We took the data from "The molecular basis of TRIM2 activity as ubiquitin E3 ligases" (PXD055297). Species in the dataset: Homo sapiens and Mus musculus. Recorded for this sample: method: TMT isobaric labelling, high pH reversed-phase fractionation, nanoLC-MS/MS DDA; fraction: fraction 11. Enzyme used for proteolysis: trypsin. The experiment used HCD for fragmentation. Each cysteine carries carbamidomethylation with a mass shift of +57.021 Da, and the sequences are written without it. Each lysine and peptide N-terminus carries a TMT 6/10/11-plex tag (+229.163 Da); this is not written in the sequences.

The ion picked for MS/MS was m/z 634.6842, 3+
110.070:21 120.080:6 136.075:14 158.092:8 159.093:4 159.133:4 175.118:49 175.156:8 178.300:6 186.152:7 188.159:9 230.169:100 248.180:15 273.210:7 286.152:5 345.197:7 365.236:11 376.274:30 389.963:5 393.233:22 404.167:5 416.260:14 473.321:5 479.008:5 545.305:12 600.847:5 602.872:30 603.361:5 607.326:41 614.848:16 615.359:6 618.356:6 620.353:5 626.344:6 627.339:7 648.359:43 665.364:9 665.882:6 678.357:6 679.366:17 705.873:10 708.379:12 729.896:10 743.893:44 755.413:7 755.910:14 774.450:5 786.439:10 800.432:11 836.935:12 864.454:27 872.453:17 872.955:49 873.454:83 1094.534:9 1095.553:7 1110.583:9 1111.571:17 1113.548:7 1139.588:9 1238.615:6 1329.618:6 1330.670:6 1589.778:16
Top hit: YVDTYKEELQR
Match confidence: 99%
Molecular formula: C80[13C]8H138N18[15N]2O26
Calculated mass: 1901.0300 Da
Precursor error: +0.4 ppm
Explained intensity: 47%
Bonds covered: 9 of 10
From protein: Torsin-3A (Tor3a, Q9ER38)
Protein positions: 196-206
Organism: Mus musculus
Precursor neutral mass: 1901.031 Da
Peaks accounted for: imm. Y = 136.075, y1-NH3 = 158.092, y1 = 175.118, intact tag = 230.169, y2-NH3 = 286.152, a1 = 365.236, b1 = 393.233, y3 = 416.260, y4 = 545.305, b3 = 607.326, b6 2+ = 614.848, y8 2+ = 648.359, b7 2+ = 679.366, y9 2+ = 705.873, b4 = 708.379, b8 2+ = 743.893, y10 2+ = 755.413, b9 2+ = 800.432, b10 2+ = 864.454